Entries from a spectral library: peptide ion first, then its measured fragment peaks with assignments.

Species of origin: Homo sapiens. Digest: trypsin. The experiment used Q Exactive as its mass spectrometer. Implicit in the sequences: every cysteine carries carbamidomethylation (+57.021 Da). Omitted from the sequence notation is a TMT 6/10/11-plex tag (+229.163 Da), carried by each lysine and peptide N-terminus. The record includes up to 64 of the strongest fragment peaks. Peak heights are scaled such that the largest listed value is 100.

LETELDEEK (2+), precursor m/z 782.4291
110.071	6	?
136.075	11	?
155.081	4	?
169.096	5	?
173.149	9	?
174.058	9	?
175.119	11	?
175.155	4	?
182.081	4	?
183.149	5	?
186.152	10	?
187.071	7	?
188.159	4	?
198.075	9	?
201.086	4	?
230.170	100	intact tag
241.081	4	?
245.076	5	?
258.108	4	?
298.139	6	?
303.100	12	?
315.259	19	a1
343.253	20	b1
345.197	4	?
368.228	4	?
374.137	5	?
376.275	36	y1
391.183	6	?
444.300	7	a2
447.312	9	?
472.295	23	b2
473.327	8	?
505.317	13	y2
542.350	5	?
545.349	4	a3
562.337	5	?
573.344	8	b3
613.386	4	?
616.350	5	y3-H2O
634.359	19	y3
637.298	5	?
656.344	5	?
674.391	9	a4
682.423	16	?
702.384	22	b4
749.385	8	y4
766.342	9	?
772.477	4	?
815.468	8	b5
862.469	7	y5
869.524	5	?
870.529	8	?
930.495	26	b6
991.504	5	y6
1059.536	7	b7
1092.563	7	y7
1188.580	6	b8
1206.595	4	?
1221.603	4	y8
1391.712	5	?
1406.729	4	?
1407.719	6	?
1408.732	11	?
1409.727	14	?
Probability correct: 0.99